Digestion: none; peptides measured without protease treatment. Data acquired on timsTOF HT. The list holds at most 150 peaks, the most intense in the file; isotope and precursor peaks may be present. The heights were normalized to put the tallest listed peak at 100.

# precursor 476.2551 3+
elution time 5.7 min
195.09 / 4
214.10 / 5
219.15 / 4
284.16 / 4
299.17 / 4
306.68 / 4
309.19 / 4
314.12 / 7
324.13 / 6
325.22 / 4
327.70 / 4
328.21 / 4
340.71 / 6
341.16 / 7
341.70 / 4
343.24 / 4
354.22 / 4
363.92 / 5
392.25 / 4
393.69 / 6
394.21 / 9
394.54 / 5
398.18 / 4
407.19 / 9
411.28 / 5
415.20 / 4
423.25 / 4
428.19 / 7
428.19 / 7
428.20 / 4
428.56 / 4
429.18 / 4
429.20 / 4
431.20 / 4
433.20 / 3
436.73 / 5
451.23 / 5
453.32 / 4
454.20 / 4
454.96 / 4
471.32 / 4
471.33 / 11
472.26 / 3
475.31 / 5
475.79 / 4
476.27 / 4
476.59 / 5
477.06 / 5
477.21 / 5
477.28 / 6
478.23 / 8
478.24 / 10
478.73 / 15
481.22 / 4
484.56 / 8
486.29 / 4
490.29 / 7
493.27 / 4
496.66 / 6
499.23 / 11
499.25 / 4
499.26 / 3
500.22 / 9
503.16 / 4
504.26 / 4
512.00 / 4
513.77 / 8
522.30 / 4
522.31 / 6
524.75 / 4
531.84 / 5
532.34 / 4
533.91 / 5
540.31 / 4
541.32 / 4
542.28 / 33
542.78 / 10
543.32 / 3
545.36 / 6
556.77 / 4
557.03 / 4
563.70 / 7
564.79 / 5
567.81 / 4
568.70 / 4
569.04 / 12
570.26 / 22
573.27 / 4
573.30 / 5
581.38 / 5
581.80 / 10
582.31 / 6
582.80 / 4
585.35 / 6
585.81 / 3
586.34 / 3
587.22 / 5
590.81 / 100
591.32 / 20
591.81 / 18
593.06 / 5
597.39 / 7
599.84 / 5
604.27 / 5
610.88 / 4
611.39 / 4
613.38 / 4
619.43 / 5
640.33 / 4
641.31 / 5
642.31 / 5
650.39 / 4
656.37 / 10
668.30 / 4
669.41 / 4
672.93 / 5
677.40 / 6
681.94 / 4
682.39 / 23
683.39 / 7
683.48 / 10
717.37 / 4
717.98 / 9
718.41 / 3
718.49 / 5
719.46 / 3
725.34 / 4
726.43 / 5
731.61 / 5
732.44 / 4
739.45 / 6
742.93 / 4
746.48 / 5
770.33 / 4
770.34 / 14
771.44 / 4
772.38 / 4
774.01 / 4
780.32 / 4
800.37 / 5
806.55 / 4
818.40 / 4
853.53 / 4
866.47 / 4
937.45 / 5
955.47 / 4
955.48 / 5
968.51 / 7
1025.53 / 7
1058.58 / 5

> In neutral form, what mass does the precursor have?
Neutral mass: 1425.743 Da; formula: (m/z − 1.00728) × 3.

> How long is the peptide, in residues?
The peptide is 14 residues long.

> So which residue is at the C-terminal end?
Histidine, symbol H.

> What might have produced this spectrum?
FVPKGKEAAASQGH (0.99)

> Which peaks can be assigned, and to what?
[(341.16, "y3"), (428.19, "y4"), (499.23, "y5"), (570.26, "y6"), (641.31, "y7"), (770.34, "y8"), (955.47, "y10"), (478.23, "y10^2+"), (542.28, "y11^2+"), (590.81, "y12^2+"), (394.21, "y12^3+"), (640.33, "y13^2+"), (195.09, "y2-H2O"), (324.13, "y3-NH3"), (481.22, "y5-H2O"), (937.45, "y10-H2O"), (581.80, "y12-H2O^2+"), (219.15, "a2"), (325.22, "internal VPK"), (411.28, "internal PKGK"), (540.31, "internal PKGKE"), (394.54, "y12^3+ iso1"), (542.78, "y11^2+ iso1")]